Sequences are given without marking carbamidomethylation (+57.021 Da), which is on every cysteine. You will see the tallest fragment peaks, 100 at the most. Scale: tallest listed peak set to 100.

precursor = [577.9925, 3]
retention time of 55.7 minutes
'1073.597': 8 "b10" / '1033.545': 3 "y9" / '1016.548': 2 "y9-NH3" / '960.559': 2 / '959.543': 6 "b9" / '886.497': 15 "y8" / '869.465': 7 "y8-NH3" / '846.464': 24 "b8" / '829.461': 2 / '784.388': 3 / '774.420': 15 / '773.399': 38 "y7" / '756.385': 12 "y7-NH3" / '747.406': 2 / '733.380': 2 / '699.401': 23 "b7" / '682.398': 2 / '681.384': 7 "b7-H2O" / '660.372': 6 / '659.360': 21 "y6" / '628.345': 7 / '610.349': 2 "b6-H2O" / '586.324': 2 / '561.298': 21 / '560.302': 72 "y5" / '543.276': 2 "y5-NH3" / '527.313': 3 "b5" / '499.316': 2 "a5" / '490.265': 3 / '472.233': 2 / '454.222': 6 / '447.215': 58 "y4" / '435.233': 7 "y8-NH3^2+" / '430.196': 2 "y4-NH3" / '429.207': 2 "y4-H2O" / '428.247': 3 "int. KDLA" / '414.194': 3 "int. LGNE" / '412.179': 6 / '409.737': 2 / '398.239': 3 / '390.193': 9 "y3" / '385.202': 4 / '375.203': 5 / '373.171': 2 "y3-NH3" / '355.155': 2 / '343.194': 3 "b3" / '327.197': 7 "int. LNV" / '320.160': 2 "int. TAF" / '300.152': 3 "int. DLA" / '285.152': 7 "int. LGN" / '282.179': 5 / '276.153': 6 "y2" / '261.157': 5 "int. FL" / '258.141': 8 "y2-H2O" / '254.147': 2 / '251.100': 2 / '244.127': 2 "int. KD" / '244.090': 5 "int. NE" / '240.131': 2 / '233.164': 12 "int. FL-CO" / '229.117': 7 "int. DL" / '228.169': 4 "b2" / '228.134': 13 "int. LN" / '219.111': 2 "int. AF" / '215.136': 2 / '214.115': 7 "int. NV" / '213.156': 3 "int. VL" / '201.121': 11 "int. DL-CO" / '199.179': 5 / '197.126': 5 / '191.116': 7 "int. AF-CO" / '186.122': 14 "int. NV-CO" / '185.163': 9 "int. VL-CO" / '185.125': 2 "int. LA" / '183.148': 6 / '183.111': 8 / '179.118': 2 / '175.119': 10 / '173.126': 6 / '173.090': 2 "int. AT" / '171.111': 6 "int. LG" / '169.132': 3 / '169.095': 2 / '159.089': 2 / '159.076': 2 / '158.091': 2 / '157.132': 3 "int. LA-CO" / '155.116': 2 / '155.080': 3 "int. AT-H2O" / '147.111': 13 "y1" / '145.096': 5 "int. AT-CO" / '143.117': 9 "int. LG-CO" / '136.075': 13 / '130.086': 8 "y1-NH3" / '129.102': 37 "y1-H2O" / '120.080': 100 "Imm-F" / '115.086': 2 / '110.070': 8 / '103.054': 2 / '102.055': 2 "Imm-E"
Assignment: VKDLATAFLNVLGNEK
Estimated confidence: 0.99
Competing matches: -
Modifications: none; Calculated mass: 1730.9567 Da; Error: -0.6 ppm; Observed mass: 1730.956 Da

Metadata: The sample was prepared from Arabidopsis thaliana. Sample details: strain: Col-0; material: seedling nuclei; time: 15-day-old seedlings; medium: MS medium with 1% sucrose; extract: nuclear protein extract. Enzyme: trypsin. Mass spectrometer used: Q Exactive Plus.